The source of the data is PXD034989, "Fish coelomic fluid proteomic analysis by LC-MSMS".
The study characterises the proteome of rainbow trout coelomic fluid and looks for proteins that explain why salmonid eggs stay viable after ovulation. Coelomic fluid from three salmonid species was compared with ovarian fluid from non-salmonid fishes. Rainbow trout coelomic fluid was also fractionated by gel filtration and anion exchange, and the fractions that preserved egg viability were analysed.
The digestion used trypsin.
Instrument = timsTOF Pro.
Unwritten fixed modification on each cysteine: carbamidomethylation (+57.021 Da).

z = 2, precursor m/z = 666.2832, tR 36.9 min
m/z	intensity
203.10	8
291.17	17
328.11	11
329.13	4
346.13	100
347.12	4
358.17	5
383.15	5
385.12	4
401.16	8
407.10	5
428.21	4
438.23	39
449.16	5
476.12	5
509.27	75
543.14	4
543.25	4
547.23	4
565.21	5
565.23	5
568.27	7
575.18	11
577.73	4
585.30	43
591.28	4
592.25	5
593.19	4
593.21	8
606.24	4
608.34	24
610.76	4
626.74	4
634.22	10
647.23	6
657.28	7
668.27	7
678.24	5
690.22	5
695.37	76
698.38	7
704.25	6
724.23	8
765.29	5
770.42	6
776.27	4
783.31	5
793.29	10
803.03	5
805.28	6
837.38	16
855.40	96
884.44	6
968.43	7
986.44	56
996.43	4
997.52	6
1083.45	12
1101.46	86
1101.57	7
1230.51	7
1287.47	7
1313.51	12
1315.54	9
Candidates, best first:
1. TEDMCSVAFSGK 0.99
Modified residues: only the fixed ones; Precursor mass error: -1.1 ppm; Share of listed intensity explained: 66%; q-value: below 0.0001; Observed mass: 1330.552 Da; Residues the ladder does not order: S10-K12
Assigned peaks:
291.17 → y_3
438.23 → y_4
509.27 → y_5
608.34 → y_6
695.37 → y_7
855.40 → y_8
986.44 → y_9
1101.46 → y_10
1230.51 → y_11
346.13 → b_3
724.23 → b_6
968.43 → y_9-H2O
1083.45 → y_10-H2O
805.28 → b_7-H2O
203.10 → a_2
657.28 → precursor-H2O²⁺